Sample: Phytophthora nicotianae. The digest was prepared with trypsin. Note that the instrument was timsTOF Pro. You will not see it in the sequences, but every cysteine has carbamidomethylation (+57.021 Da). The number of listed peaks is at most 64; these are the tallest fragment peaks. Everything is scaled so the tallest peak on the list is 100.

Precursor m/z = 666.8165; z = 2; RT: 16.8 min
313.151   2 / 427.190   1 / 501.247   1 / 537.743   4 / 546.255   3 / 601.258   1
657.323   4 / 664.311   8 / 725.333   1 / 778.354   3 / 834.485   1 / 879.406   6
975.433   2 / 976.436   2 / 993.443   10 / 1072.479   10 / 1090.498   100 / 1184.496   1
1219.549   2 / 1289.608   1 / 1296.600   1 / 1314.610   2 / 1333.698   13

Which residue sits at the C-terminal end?
R, that is, arginine.

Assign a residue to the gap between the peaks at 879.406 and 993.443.
The distance between the peaks is 114.037, which fits the residue mass of asparagine (N), 114.043.

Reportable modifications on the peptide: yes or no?
No modification to report.

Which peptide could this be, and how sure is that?
LEPNTNYYYR
Certainty: secure, 99%

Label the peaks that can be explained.
y3 (501.25) | y4 (664.31) | y5 (778.35) | y6 (879.41) | y7 (993.44) | y8 (1090.50) | y9 (1219.55) | y7-H2O (975.43) | y8-H2O (1072.48) | internal PNT (313.15)

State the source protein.
Purple acid phosphatase (AM587_10015903, A0A0W8DVY2), residues 197 to 206; the same sequence is also encoded elsewhere (other genes: 2).